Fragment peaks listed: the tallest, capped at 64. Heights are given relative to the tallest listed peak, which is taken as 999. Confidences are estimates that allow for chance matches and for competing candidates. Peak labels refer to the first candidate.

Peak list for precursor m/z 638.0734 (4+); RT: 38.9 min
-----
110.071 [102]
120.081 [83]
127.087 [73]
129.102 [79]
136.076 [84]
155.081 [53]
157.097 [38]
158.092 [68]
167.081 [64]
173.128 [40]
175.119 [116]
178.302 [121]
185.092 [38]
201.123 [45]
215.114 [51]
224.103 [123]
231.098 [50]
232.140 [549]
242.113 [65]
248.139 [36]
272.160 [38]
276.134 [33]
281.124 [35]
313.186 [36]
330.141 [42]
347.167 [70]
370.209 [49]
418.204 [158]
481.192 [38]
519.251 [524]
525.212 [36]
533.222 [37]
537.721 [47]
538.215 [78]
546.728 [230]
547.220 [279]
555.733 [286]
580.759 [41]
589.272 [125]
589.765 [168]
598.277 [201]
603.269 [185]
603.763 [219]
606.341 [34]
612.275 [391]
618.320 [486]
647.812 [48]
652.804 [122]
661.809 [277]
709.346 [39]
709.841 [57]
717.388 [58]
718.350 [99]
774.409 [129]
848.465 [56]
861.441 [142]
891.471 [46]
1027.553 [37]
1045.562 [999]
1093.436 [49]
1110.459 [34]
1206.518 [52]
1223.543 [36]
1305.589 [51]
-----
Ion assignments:
| m/z | ion |
|---|---|
| 175.119 | y(1)+ |
| 232.140 | y(2)+ |
| 347.167 | y(3)+ |
| 418.204 | y(4)+ |
| 519.251 | y(5)+ |
| 618.320 | y(6)+ |
| 717.388 | y(7)+ |
| 774.409 | y(8)+ |
| 861.441 | y(9)+ |
| 276.134 | b(2)+ |
| 1110.459 | b(9)+ |
| 555.733 | b(9)++ |
| 1223.543 | b(10)+ |
| 612.275 | b(10)++ |
| 661.809 | b(11)++ |
| 718.350 | b(12)++ |
| 158.092 | y(1)-NH3+ |
| 215.114 | y(2)-NH3+ |
| 330.141 | y(3)-NH3+ |
| 1093.436 | b(9)-NH3+ |
| 546.728 | b(9)-H2O++ |
| 547.220 | b(9)-NH3++ |
| 1206.518 | b(10)-NH3+ |
| 603.269 | b(10)-H2O++ |
| 603.763 | b(10)-NH3++ |
| 1305.589 | b(11)-NH3+ |
| 652.804 | b(11)-H2O++ |
| 709.346 | b(12)-H2O++ |
| 709.841 | b(12)-NH3++ |
| 248.139 | a(2)+ |
| 127.087 | GP-CO internal |
| 129.102 | VG-CO internal |
| 155.081 | GP internal |
| 157.097 | VG internal |
| 167.081 | PS-H2O internal |
| 173.128 | VT-CO internal |
| 185.092 | PS internal |
| 201.123 | VT internal |
| 224.103 | GPS-H2O internal |
| 242.113 | GPS internal |
| 272.160 | VTA internal |
| 110.071 | imm H |
| 120.081 | imm F |
Best match: QFTHDEHTNIVLVGPSGVVTADGR (high)
Modified residues: none | Molecular formula: C110H173N33O37 | Monoisotopic mass: 2548.2670 Da | Error: -1.0 ppm | Matched intensity: 71% | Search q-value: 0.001 | Residues whose order the peaks leave open: Q1-F2, T3-N9, V13-P15

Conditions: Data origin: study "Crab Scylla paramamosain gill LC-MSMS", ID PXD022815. organism=Scylla paramamosain. Proteins were digested with trypsin. Which instrument and fragmentation? Orbitrap Fusion Lumos and HCD.